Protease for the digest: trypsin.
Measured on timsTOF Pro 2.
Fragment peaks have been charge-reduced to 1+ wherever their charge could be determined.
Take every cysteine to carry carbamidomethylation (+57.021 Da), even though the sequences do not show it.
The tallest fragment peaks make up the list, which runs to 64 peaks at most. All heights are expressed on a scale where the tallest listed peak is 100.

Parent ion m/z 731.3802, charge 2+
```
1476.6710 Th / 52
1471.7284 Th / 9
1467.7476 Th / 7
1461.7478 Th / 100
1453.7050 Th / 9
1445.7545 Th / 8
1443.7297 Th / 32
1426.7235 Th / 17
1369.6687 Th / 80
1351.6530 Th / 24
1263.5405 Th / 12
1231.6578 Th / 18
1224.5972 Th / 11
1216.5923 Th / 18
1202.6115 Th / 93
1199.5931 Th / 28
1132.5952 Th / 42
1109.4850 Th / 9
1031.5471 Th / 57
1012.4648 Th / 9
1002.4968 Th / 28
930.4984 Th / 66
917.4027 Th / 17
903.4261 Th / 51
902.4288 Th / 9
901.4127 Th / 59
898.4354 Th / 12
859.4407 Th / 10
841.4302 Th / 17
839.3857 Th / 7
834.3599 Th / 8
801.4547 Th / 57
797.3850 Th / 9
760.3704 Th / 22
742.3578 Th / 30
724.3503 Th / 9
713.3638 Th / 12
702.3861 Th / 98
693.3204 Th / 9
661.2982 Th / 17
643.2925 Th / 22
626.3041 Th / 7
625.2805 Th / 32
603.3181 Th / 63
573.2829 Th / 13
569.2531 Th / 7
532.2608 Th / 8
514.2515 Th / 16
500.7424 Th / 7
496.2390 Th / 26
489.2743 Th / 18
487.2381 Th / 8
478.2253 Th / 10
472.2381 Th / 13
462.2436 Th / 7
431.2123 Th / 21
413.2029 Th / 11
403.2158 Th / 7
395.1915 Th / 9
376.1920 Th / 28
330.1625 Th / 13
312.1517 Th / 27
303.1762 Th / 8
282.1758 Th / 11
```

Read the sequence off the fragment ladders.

Converting the precursor at m/z 731.3802 (2+) to neutral mass gives 1460.746 Da.

y-ion series, C-terminus onward, starting at 19.018 (water plus a proton):
y? 376.1920: +357.1742 = a gap of unknown composition
y? 489.2743: +113.0823 = L/I
y? 603.3181: +114.0438 = N
y? 702.3861: +99.0680 = V
y? 801.4547: +99.0686 = V
y? 930.4984: +129.0437 = E
y? 1031.5471: +101.0487 = T
y? 1132.5952: +101.0481 = T
y? 1231.6578: +99.0626 = V
Subtracting the last y ion from MH+: 230.10 = a gap that may be E + T, or M + V (this step gives no order)

Stepping through the b ions from the N-terminus, beginning from a proton (1.007):
b? 330.1625: +329.1552 = a gap of unknown composition
b? 431.2123: +101.0498 = T
b? 532.2608: +101.0485 = T
b? 661.2982: +129.0374 = E
b? 760.3704: +99.0722 = V
b? 859.4407: +99.0703 = V

From these steps alone: [230.10]VTTEVVNL[357.1742]. Read L as L or I.

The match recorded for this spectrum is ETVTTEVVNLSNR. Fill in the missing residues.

ET weighs 230.090, for the gap of 230.10.
SNR weighs 357.176, for the gap of 357.1742.
Calculated mass 1460.747 Da; observed 1460.746 Da.

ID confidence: 99%
Labelled peaks: b3-18 = 312.1517, b3 = 330.1625, y3 = 376.1920, a4 = 403.2158, b4-18 = 413.2029, b4 = 431.2123, y4 = 489.2743, b5-18 = 514.2515, b5 = 532.2608, y5 = 603.3181, b6-18 = 643.2925, b6 = 661.2982, y6 = 702.3861, b7-18 = 742.3578, b7 = 760.3704, y7 = 801.4547, b8-18 = 841.4302, b8 = 859.4407, y8 = 930.4984, y9 = 1031.5471, y10 = 1132.5952, y11 = 1231.6578, p = 1461.7478